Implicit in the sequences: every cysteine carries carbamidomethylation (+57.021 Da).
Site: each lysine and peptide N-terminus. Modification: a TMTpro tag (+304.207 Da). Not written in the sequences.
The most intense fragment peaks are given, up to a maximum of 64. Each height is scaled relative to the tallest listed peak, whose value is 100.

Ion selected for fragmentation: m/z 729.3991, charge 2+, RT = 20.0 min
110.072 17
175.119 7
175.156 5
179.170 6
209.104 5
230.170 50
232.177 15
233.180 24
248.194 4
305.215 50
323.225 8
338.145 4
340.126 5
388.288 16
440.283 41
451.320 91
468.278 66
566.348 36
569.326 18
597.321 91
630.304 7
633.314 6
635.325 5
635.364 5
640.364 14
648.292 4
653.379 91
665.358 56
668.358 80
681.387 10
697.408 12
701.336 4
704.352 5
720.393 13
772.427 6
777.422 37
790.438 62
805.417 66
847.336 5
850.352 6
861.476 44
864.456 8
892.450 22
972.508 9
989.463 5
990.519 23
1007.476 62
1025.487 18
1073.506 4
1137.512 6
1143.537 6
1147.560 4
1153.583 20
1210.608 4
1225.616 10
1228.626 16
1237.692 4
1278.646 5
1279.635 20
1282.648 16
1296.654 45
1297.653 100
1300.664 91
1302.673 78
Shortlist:
  YEAHSDK (0.99)
Molecular formula: C52[13C]14H102N12[15N]4O20
Calculated monoisotopic mass: 1456.7807 Da
Intensity explained: 58%
Backbone bonds with an ion: 6 of 6
Protein: Vacuolar protein sorting-associated protein 4A (VPS4A, Q9UN37)
Residues: 45-51
Measured neutral mass: 1456.784 Da
Order taken from the database: none
Annotation: 110.072: immonium H, 209.104: AH internal, 305.215: tag ion, 338.145: EAH internal, 340.126: HSD internal, 440.283: a1, 451.320: y1, 468.278: b1, 566.348: y2, 569.326: a2, 597.321: b2, 635.364: y3-H2O, 640.364: a3, 653.379: y3, 668.358: b3, 720.393: p-H2O²⁺, 772.427: y4-H2O, 777.422: a4, 790.438: y4, 805.417: b4, 861.476: y5, 864.456: a5, 892.450: b5, 972.508: y6-H2O, 989.463: b6-H2O, 990.519: y6, 1007.476: b6

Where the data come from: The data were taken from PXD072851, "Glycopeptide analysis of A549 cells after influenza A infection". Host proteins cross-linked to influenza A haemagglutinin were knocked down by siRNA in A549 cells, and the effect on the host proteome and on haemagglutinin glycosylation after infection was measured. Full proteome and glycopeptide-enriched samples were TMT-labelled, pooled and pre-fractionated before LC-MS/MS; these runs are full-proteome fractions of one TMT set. Conditions of this sample: organism: Homo sapiens; influenza A virus; strain: A549; material: cells; fraction: F14. Digested with trypsin. Fragmentation type: HCD.